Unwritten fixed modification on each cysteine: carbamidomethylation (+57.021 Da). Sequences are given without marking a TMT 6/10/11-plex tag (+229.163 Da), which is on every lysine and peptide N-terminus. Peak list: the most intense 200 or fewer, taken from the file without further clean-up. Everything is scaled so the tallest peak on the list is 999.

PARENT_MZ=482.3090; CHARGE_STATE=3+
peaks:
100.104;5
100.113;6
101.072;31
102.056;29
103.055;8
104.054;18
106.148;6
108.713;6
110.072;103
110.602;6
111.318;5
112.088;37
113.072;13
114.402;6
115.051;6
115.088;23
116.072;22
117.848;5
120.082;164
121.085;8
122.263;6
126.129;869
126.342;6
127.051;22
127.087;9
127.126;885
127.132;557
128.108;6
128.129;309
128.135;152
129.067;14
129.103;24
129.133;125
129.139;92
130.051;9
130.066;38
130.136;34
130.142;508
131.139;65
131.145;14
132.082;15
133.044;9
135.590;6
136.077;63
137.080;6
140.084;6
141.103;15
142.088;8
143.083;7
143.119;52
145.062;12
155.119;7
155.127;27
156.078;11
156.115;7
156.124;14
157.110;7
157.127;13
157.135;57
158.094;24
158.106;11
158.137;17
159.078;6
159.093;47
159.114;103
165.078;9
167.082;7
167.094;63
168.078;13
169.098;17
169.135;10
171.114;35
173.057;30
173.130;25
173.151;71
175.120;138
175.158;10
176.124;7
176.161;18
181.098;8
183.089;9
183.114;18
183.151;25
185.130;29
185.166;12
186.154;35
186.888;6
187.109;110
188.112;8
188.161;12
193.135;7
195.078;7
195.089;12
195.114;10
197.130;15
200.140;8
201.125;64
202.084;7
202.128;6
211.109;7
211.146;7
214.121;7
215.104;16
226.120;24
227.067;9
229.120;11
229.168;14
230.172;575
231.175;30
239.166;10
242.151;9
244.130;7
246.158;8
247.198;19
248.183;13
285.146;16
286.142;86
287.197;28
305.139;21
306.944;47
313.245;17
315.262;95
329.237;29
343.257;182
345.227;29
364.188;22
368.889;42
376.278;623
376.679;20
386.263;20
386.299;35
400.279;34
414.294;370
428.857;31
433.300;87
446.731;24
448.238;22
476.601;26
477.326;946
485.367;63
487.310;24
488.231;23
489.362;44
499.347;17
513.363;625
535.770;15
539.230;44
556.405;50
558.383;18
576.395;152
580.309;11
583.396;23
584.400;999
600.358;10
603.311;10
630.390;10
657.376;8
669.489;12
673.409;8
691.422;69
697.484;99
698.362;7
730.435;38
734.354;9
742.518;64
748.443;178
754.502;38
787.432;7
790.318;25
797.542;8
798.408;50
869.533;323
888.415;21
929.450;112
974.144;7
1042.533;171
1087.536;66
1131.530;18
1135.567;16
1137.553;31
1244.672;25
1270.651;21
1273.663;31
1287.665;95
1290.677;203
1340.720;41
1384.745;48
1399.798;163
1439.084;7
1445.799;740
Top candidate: IAVAIGDVTK
Chance of being right: 99%
Modifications: only the fixed ones
Formula: C60[13C]8H119N13[15N]2O18
Precursor error: -1.0 ppm
Backbone bonds with an ion: 9 of 9
Residues whose order the peaks leave open: none
What each peak is: 126.129 (reporter ion), 127.126 (reporter ion), 127.132 (reporter ion), 128.129 (reporter ion), 128.135 (reporter ion), 129.133 (reporter ion), 129.139 (reporter ion), 130.136 (reporter ion), 130.142 (reporter ion), 131.139 (reporter ion), 131.145 (reporter ion), 143.119 (int. AV-CO), 145.062 (int. GD-CO), 157.135 (int. AI-CO), 158.137 (int. AI-CO iso1), 171.114 (int. AV), 173.057 (int. GD), 173.130 (int. VT-CO), 183.114 (int. VT-H2O), 185.130 (int. AI), 187.109 (int. DV-CO), 188.112 (int. DV-CO iso1), 201.125 (int. VT), 202.128 (int. VT iso1), 215.104 (int. DV), 230.172 (cleaved tag), 231.175 (cleaved tag iso1), 239.166 (y(2)²⁺), 242.151 (int. AVA), 286.142 (int. IGD), 315.262 (a(1)), 343.257 (b(1)), 376.278 (y(1)), 386.299 (a(2)), 414.294 (b(2)), 477.326 (y(2)), 485.367 (a(3)), 513.363 (b(3)), 556.405 (a(4)), 558.383 (y(3)-H2O), 576.395 (y(3)), 584.400 (b(4)), 669.489 (a(5)), 673.409 (y(4)-H2O), 691.422 (y(4)), 697.484 (b(5)), 730.435 (y(5)-H2O), 748.443 (y(5)), 754.502 (b(6)), 869.533 (b(7))

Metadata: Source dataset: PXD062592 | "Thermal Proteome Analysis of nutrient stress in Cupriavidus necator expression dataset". The sample originates from Cupriavidus necator H16. Sample details: strain: H16; material: cells. Protease used: trypsin. Analysis was carried out on Q Exactive. Note that fragments of known charge are reported as if singly charged.